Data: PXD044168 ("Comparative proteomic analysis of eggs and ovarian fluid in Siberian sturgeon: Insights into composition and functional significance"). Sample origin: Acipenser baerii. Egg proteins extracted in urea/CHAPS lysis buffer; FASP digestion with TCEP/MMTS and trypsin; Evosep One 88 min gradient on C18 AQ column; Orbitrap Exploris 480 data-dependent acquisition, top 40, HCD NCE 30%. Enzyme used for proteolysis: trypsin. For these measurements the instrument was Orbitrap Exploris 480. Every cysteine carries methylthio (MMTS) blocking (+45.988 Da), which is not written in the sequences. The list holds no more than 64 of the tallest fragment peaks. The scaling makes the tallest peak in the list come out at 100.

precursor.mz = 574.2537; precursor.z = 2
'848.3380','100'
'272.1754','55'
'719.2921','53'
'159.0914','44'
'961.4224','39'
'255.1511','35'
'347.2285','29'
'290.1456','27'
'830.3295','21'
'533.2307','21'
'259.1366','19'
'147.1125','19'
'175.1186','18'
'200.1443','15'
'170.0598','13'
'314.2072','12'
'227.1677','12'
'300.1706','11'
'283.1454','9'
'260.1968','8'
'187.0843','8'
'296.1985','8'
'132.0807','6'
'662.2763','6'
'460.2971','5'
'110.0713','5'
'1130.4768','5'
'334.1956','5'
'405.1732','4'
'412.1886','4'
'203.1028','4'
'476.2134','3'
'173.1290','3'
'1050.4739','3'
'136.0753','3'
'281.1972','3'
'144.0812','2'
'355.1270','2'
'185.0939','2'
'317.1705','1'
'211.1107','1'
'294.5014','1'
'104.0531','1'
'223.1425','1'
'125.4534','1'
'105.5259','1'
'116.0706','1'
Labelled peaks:
m/z 175.1186: y1
m/z 290.1456: y2
m/z 405.1732: y3
m/z 476.2134: y4
m/z 533.2307: y5
m/z 662.2763: y6
m/z 719.2921: y7
m/z 848.3380: y8
m/z 961.4224: y9
m/z 300.1706: b2
m/z 830.3295: y8-H2O
m/z 272.1754: a2
m/z 159.0914: Imm-W
Proposed peptide: WLEGEGADDR
Match confidence: 99%
Mods: none
Calculated monoisotopic mass: 1146.4942 Da
Protein: Uncharacterized protein (EOD39_20052, A0A444UWJ7)
Order not fixed by the main ion series: none